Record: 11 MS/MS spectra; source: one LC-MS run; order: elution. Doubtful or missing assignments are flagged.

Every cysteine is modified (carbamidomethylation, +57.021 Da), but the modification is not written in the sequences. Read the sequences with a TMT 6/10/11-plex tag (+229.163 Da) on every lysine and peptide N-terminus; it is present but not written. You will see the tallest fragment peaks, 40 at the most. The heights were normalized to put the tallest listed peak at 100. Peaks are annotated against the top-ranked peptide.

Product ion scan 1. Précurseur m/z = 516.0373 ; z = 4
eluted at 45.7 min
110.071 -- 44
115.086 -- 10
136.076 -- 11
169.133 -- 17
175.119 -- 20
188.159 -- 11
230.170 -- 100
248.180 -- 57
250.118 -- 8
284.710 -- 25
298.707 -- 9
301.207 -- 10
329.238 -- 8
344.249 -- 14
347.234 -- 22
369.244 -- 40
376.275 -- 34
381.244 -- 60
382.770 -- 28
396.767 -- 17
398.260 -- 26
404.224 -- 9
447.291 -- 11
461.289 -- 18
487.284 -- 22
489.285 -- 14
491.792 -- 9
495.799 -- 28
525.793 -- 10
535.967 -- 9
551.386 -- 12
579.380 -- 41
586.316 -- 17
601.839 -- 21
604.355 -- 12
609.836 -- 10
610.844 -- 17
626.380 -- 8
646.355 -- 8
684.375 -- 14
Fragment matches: 376.275: y1 +K, 381.244: y4(2+) +TQR, 487.284: y6(2+) +PD, 298.707: b3(2+) +RPL, 347.234: b4(2+) +P, 396.767: b5(2+) +V, 461.289: b6(2+) +E, 586.316: y8-98(2+), 684.375: y10-98(2+), 579.380: b3-17, 495.799: b7-98(2+), 601.839: b9-98(2+), 230.170: whole tag
Possible peptides:
- RPLPVES[+79.9663]PDTQRK (confidence 0.99)
PTMs: phosphorylation on S7
Protein: Krueppel-like factor 3 (KLF3, P57682)
Organism: Homo sapiens
Stretches of unproven order: R1-L3, P8-D9, T10-R12

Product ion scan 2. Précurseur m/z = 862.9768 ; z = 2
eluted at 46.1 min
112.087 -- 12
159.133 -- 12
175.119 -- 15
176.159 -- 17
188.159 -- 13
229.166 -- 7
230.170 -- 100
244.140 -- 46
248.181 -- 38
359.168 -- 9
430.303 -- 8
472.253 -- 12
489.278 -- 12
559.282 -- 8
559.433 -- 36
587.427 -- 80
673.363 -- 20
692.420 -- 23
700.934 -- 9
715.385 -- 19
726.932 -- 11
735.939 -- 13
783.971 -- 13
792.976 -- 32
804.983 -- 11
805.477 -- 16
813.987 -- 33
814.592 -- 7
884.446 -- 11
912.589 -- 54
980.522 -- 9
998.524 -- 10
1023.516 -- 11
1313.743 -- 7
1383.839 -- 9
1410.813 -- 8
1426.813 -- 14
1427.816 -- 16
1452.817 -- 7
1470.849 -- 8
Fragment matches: 175.119: y1 +R, 587.427: b1 +K, 912.589: b4 +PID, 1383.839: b8, 692.420: b8(2+), 244.140: y2-98, 359.168: y3-98, 715.385: y6-98, 472.253: y8-98(2+), 726.932: b9-98(2+), 559.433: a1, 813.987: precursor-98(2+), 112.087: imm(R-17), 230.170: whole tag
Possible peptides:
- KPIDSLRDS[+79.9663]R (confidence 0.99)
PTMs: phosphorylation on S9
Protein: Serine/arginine repetitive matrix protein 2 (SRRM2, Q9UQ35)
Organism: Homo sapiens
Stretches of unproven order: P2-D4, S5-D8

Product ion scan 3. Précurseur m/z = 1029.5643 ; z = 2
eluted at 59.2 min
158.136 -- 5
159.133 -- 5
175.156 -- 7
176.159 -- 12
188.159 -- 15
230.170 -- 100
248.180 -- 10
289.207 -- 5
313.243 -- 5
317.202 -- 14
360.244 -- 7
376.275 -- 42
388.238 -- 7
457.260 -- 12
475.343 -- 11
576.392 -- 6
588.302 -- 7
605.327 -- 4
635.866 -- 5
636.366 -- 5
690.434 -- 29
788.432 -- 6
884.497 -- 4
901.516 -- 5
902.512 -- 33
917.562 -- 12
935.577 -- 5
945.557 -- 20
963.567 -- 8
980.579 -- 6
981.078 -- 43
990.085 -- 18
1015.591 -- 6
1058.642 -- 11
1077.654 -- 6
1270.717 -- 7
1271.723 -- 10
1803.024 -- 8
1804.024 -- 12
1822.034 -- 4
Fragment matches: 376.275: y1 +K, 475.343: y2 +V, 576.392: y3 +T, 690.434: y4 +N, 902.512: y6 +PD, 1015.591: y7 +L, 317.202: b1 +S, 388.238: b2 +A, 788.432: y5-17, 884.497: y6-18, 457.260: b3-98, 588.302: b4-98, 945.557: b5-98, 1058.642: b6-98, 1270.717: b8-98, 635.866: b8-98(2+), 289.207: a1, 360.244: a2, 980.579: precursor-98(2+), 230.170: whole tag, 636.366: b8-98(2+) iso1, 1271.723: b8-98 iso1
Possible peptides:
- SAS[+79.9663]MKLPDNTVK (confidence 0.99)
PTMs: phosphorylation on S3
Protein: Ladinin-1 (LAD1, O00515)
Organism: Homo sapiens
Stretches of unproven order: S3-K5, P7-D8

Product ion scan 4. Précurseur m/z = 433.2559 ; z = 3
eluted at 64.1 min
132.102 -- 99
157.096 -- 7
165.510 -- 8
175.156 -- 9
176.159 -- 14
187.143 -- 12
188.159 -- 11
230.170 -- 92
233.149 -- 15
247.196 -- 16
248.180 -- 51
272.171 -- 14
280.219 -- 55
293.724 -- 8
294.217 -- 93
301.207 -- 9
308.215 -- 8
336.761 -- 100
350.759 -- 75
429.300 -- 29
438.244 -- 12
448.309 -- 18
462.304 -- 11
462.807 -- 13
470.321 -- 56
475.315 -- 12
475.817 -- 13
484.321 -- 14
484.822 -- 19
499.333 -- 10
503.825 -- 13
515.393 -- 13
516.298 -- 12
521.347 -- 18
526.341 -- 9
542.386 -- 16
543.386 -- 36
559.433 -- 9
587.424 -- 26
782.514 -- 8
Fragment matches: 132.102: y1 +L, 233.149: y2 +T, 587.424: b1 +K, 294.217: b1(2+), 350.759: b2(2+) +L, 484.321: b5-98(2+), 559.433: a1, 230.170: whole tag
Possible peptides:
- KLPS[+79.9663]TTL (confidence 0.70)
- KLPST[+79.9663]TL (confidence 0.25)
The doubt is over which residue is modified.
Protein: Ribosomal protein S6 kinase alpha-1 (RPS6KA1, Q15418)
Organism: Homo sapiens

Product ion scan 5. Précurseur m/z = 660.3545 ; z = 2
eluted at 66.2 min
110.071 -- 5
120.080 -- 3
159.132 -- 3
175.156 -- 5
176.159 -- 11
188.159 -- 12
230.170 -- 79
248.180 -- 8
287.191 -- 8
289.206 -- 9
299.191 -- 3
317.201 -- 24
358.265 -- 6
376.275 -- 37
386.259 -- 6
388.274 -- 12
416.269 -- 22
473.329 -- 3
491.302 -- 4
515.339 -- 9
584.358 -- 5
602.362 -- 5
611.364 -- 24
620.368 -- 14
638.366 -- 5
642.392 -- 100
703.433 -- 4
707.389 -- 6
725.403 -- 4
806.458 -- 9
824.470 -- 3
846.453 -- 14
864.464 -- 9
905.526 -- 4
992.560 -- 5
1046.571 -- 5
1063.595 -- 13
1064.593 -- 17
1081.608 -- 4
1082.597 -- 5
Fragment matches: 376.275: y1 +K, 491.302: y2 +D, 638.366: y3 +F, 317.201: b1 +S, 416.269: b2 +V, 515.339: b3 +V, 358.265: y1-18, 707.389: y4-98, 806.458: y5-98, 905.526: y6-98, 584.358: b4-98, 846.453: b6-98, 289.206: a1, 388.274: a2, 611.364: precursor-98(2+), 120.080: imm(F), 230.170: whole tag
Possible peptides:
- SVVS[+79.9663]FDK (confidence 0.99)
PTMs: phosphorylation on S4
Protein: Scaffold attachment factor B1 (SAFB, Q15424)
Organism: Homo sapiens
Stretches of unproven order: none

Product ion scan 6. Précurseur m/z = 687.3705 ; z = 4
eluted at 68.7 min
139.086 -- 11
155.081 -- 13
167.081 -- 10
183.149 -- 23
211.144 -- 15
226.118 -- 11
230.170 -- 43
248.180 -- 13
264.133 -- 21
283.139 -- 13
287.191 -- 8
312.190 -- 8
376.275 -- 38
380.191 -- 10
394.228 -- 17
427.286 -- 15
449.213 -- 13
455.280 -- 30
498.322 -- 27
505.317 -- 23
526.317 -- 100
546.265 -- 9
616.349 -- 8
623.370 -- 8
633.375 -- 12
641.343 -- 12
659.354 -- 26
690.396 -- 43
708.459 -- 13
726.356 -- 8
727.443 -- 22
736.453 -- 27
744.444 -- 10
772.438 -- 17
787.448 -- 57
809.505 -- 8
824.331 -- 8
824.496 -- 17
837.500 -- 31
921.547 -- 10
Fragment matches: 376.275: y1 +K, 505.317: y2 +E, 633.375: y3 +Q, 690.396: y4 +G, 787.448: y5 +P, 394.228: y5(2+), 287.191: b1 +G, 455.280: b3 +PA, 526.317: b4 +A, 623.370: b5 +P, 736.453: b6 +L, 837.500: b7 +T, 616.349: y3-17, 427.286: a3, 498.322: a4, 708.459: a6, 809.505: a7, 155.081: int PG, 183.149: int PL-28, 211.144: int PL, 226.118: int PQ, 283.139: int GPQ, 312.190: int PLT, 380.191: int PGPQ, 230.170: whole tag
Possible peptides:
- GPAAPLTPGPQS[+79.9663]PPTPLAPGQEK (confidence 0.55)
- GPAAPLTPGPQSPPT[+79.9663]PLAPGQEK (confidence 0.35)
The doubt is over which residue is modified.
Protein: Deformed epidermal autoregulatory factor 1 homolog (DEAF1, O75398)
Organism: Homo sapiens

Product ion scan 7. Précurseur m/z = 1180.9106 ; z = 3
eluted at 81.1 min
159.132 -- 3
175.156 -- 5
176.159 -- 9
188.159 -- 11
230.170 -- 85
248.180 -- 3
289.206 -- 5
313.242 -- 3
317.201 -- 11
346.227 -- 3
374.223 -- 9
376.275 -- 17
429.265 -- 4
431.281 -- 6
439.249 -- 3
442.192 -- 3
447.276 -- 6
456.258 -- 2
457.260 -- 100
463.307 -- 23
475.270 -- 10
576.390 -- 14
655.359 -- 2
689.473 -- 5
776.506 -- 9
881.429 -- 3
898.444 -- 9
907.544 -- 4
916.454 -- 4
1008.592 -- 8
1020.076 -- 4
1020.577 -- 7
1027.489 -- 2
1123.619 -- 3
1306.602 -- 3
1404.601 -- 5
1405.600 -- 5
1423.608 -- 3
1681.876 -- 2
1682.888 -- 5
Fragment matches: 376.275: y1 +K, 463.307: y2 +S, 576.390: y3 +L, 689.473: y4 +L, 776.506: y5 +S, 907.544: y6 +M, 1008.592: y7 +T, 1123.619: y8 +D, 655.359: y10(2+) +SV, 1681.876: y14, 1020.076: y15(2+) +K, 317.201: b1 +S, 374.223: b2 +G, 475.270: b3 +T, 457.260: b3-18, 898.444: b7-98, 1027.489: b8-98, 1404.601: b11-98, 881.429: b12-98(2+), 289.206: a1, 346.227: a2, 447.276: a3, 230.170: whole tag, 1020.577: y15(2+) iso1, 1405.600: b11-98 iso1, 1682.888: y14 iso1
Possible peptides:
- SGTPT[+79.9663]QDEMMDKPTSSSVDTMSLLSK (confidence 0.50)
- SGT[+79.9663]PTQDEMMDKPTSSSVDTMSLLSK (confidence 0.50)
The doubt is over which residue is modified.
Protein: Regulation of nuclear pre-mRNA domain-containing protein 2 (RPRD2, Q5VT52)
Organism: Homo sapiens

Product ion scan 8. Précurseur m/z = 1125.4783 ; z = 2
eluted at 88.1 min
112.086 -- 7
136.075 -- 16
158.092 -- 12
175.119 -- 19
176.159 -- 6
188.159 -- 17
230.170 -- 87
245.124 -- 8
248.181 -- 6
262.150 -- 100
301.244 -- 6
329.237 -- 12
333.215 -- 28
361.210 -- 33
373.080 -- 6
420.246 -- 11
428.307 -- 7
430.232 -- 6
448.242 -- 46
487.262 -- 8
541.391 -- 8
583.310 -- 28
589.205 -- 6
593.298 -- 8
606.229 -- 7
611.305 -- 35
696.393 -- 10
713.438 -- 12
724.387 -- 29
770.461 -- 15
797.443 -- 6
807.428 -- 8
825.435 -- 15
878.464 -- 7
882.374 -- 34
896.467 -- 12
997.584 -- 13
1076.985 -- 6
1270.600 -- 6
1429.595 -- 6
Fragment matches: 175.119: y1 +R, 262.150: y2 +S, 361.210: b1 +M, 448.242: b2 +S, 611.305: b3 +Y, 724.387: b4 +L, 825.435: b5 +T, 896.467: b6 +A, 1270.600: b10, 158.092: y1-17, 245.124: y2-17, 606.229: y5-98, 882.374: y7-98, 430.232: b2-18, 593.298: b3-18, 807.428: b5-18, 878.464: b6-18, 333.215: a1, 420.246: a2, 583.310: a3, 696.393: a4, 797.443: a5, 112.086: imm(R-17), 136.075: imm(Y), 230.170: whole tag
Possible peptides:
- MSYLTAMGADYLS[+79.9663]CDSR (confidence 0.99)
PTMs: phosphorylation on S13
Protein: Tight junction protein 2 (TJP2, Q9UDY2)
Organism: Homo sapiens
Stretches of unproven order: M7-D10, Y11-D15

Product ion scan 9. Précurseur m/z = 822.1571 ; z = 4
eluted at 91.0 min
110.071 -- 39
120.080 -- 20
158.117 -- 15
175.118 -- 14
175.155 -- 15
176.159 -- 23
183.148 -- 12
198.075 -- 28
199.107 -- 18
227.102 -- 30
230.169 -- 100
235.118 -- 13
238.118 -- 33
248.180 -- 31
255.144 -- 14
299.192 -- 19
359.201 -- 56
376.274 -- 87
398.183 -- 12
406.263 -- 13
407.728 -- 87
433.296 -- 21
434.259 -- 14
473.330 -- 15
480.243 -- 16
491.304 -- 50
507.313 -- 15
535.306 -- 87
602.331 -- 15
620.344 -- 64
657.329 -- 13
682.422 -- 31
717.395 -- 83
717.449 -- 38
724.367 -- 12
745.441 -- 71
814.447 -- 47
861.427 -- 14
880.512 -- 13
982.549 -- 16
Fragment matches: 376.274: y1 +K, 491.304: y2 +D, 620.344: y3 +E, 717.395: y4 +P, 359.201: y4(2+), 814.447: y5 +P, 407.728: y5(2+), 434.259: b2 +GF, 535.306: b3 +T, 745.441: b5 +PI, 602.331: y3-18, 982.549: b8-98, 406.263: a2, 507.313: a3, 717.449: a5, 199.107: int TP, 227.102: int PE, 235.118: int HP, 398.183: int PWN, 110.071: imm(H), 120.080: imm(F), 230.169: whole tag
Possible peptides:
- GFTPIPGT[+79.9663]IEMLHPWNNEGAPPEDK (confidence 0.90)
PTMs: phosphorylation on T8
Protein: Desmoglein-2 (DSG2, Q14126)
Organism: Homo sapiens
Stretches of unproven order: G1-F2, P4-I5, P6-A20

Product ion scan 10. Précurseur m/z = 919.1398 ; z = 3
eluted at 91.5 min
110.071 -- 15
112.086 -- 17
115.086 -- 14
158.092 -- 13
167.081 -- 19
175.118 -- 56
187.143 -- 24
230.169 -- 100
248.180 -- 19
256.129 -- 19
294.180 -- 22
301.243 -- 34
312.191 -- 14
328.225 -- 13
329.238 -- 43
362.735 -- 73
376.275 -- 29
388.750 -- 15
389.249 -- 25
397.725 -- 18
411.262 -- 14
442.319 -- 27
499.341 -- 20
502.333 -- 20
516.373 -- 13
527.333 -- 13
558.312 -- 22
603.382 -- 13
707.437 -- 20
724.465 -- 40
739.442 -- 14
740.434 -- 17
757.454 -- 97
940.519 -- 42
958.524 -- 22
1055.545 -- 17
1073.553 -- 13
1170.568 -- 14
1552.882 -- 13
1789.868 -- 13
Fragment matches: 175.118: y1 +R, 389.249: y3 +TL, 502.333: y4 +L, 603.382: y5 +T, 757.454: y7 +PG, 329.238: b1 +V, 442.319: b2 +L, 499.341: b3 +G, 328.225: b4(2+) +R, 158.092: y1-17, 739.442: y7-18, 740.434: y7-17, 940.519: y9-98, 1055.545: y10-98, 1170.568: y11-98, 724.465: b5-98, 362.735: b5-98(2+), 411.262: b6-98(2+), 558.312: b8-18(2+), 301.243: a1, 256.129: int PGT, 294.180: int PLT-18, 312.191: int PLT, 112.086: imm(R-17), 230.169: whole tag
Possible peptides:
- VLGRS[+79.9663]PLTILQDDNS[+79.9663]PGTLTLR (confidence 0.90)
- VLGRS[+79.9663]PLT[+79.9663]ILQDDNSPGTLTLR (confidence 0.05)
The doubt is over which residue is modified.
PTMs: phosphorylation on S5 and phosphorylation on S15
Protein: Cell division cycle-associated protein 3 (CDCA3, Q99618)
Organism: Homo sapiens
Stretches of unproven order: S5-S15, P16-G17, T20-L21

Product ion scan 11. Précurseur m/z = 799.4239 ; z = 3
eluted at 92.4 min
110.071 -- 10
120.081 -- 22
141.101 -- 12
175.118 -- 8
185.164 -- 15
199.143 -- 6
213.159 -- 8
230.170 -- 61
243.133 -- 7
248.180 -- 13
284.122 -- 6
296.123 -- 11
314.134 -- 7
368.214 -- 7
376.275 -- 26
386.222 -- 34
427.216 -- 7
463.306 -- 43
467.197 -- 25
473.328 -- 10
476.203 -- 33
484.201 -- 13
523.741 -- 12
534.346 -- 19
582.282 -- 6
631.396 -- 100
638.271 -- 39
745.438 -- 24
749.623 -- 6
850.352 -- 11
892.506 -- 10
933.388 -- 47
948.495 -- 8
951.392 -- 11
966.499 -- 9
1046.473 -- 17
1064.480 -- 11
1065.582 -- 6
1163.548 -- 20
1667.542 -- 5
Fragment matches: 376.275: y1 +K, 463.306: y2 +S, 534.346: y3 +A, 631.396: y4 +P, 745.438: y5 +N, 892.506: y6 +F, 484.201: b2 +SS[+79.9663], 638.271: b4 +PG, 850.352: b6 +PD, 951.392: b7 +T, 1064.480: b8 +L, 1163.548: b9 +V, 386.222: b2-98, 933.388: b7-18, 966.499: b8-98, 1046.473: b8-18, 1065.582: b9-98, 185.164: int LV-28, 199.143: int VV, 213.159: int LV, 243.133: int LE, 296.123: int PDT-18, 314.134: int PDT, 427.216: int PDTL, 120.081: imm(F), 230.170: whole tag
Possible peptides:
- SS[+79.9663]PGPDTLVVLEFNPASK (confidence 0.90)
- S[+79.9663]SPGPDTLVVLEFNPASK (confidence 0.10)
The doubt is over which residue is modified.
PTMs: phosphorylation on S2
Protein: Katanin-interacting protein (KATNIP, O60303)
Organism: Homo sapiens
Stretches of unproven order: S1-S2, P3-G4, P5-D6, V10-E12

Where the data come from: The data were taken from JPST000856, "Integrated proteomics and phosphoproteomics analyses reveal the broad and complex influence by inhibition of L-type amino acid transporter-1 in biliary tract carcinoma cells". Sample from Homo sapiens. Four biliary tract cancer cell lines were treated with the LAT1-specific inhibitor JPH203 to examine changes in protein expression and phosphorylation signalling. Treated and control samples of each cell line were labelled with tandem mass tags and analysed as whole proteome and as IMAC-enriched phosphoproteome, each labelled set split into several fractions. Sample conditions: strain: KKU-213; material: biliary tract cancer cells; extract: IMAC phosphopeptide enrichment. The protease used was trypsin. Instrument: Q Exactive.